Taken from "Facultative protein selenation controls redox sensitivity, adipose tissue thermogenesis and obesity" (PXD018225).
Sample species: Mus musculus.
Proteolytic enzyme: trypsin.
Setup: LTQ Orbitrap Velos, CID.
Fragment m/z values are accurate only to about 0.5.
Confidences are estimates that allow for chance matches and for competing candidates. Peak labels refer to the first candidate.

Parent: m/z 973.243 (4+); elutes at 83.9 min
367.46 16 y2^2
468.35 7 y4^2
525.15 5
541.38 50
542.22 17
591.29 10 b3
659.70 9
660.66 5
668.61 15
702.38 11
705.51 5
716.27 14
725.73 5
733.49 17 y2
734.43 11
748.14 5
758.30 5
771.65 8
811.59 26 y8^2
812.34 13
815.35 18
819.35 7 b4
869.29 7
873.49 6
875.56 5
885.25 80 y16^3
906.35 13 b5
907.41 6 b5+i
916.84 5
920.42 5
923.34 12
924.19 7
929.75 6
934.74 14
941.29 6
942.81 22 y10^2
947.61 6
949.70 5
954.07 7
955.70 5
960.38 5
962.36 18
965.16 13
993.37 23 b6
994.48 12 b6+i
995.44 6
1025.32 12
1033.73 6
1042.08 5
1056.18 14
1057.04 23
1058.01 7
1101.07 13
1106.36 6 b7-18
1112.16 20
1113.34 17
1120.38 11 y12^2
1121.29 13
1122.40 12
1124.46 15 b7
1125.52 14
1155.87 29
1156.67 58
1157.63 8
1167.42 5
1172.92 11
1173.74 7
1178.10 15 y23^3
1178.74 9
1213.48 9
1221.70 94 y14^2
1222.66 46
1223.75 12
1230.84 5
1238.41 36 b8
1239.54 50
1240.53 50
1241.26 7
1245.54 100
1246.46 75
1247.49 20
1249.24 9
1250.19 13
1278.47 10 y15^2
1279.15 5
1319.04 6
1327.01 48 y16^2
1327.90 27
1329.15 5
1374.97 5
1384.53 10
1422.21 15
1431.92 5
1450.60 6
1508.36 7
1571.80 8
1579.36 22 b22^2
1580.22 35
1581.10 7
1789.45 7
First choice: (tmt)-ETMC(nem)SSMNPIMAQC(nem)FDK(tmt)SELSDK(tmt)K(tmt), very high, 99%
Chemical formula: C155[13C]16H277N35[15N]4O52S5
Monoisotopic mass: 3888.9252 Da
Matched intensity: 30%
Bonds covered: 14 of 23
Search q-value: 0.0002
Protein: Unconventional myosin-Ic (Myo1c, Q9WTI7)
Position in protein: 572-595
Species: Mus musculus
Precursor neutral mass: 3888.943 Da
Order not shown by the fragments: T2-M3, M11-A12, Q13-C14, F15-D16, K17-L20, S21-D22